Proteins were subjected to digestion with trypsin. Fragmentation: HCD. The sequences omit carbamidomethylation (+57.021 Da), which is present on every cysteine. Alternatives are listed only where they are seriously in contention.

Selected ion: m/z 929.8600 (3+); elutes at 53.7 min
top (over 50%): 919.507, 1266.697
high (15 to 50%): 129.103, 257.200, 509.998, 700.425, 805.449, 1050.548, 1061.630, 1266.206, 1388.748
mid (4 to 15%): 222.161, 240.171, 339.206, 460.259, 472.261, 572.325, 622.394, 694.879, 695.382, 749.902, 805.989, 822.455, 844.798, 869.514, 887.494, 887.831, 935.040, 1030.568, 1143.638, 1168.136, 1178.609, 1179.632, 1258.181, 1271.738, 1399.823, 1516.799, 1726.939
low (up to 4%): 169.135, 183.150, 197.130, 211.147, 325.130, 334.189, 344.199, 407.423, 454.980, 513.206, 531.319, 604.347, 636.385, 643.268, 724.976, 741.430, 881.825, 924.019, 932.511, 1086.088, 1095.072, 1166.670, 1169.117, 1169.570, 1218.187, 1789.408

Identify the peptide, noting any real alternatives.
KKPVFQPVHPIQPIQMPAFTTVQR
Posterior probability: 99%

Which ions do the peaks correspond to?
129.103 [b2 2+] | 169.135 [int PV-CO] | 183.150 [int PI-CO] | 197.130 [int PV] | 211.147 [int PI] | 240.171 [b2-NH3] | 257.200 [b2] | 334.189 [int PVH] | 339.206 [int PIQ] | 344.199 [int PVF] | 460.259 [y8 2+] | 472.261 [int PVFQ] | 531.319 [b9 2+] | 604.347 [y5] | 636.385 [b11 2+] | 694.879 [y12 2+] | 695.382 [y12 2+ 13C] | 700.425 [b12 2+] | 749.902 [y13-H2O 2+] | 822.455 [y7] | 869.514 [b15 2+] | 919.507 [y8] | 932.511 [y16 2+] | 935.040 [b16 2+] | 1030.568 [y18 2+] | 1050.548 [y9] | 1061.630 [b9] | 1086.088 [y19-NH3 2+] | 1168.136 [y20 2+] | 1178.609 [y10] | 1266.206 [y22 2+] | 1266.697 [y22 2+ 13C] | 1388.748 [y12] | 1399.823 [b12] | 1516.799 [y13] | 1726.939 [y15]

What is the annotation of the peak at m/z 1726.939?
The peak at m/z 1726.939 is y15: the last 15 residues (PIQPIQMPAFTTVQR), charge 1+.